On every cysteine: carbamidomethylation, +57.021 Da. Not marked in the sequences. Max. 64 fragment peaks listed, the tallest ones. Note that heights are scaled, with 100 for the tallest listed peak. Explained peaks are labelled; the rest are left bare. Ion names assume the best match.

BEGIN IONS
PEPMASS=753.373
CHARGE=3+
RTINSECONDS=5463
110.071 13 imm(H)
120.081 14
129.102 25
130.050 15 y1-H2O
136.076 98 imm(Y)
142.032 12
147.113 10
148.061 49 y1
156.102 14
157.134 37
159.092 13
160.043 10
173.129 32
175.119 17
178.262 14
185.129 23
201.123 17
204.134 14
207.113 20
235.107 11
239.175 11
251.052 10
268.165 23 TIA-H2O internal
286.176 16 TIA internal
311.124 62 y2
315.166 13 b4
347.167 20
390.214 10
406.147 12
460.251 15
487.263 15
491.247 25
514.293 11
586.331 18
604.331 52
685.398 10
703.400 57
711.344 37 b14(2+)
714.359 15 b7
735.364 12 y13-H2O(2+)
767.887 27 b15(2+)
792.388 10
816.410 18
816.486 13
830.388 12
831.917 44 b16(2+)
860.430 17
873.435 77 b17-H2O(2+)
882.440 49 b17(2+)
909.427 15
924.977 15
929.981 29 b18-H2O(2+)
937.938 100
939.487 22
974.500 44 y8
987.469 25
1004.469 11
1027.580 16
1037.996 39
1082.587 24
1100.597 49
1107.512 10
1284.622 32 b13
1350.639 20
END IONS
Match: VSGAVYHGGDDLIHLQTIAYE (90%)
Theoretical neutral mass: 2257.1015 Da | Explained intensity: 40% | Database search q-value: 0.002 | Observed mass: 2257.097 Da | Cleavage: one end was not made by the enzyme

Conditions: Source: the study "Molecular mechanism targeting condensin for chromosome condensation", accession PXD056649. Organism of origin: Saccharomyces cerevisiae. The sample: material: recombinant full-length Sgo1 with condensin holo-complex; treatment: BS3 crosslinking; extract: gel band, GluC then trypsin digest. Protein cleavage by trypsin. The instrument in this experiment was Orbitrap Fusion Lumos.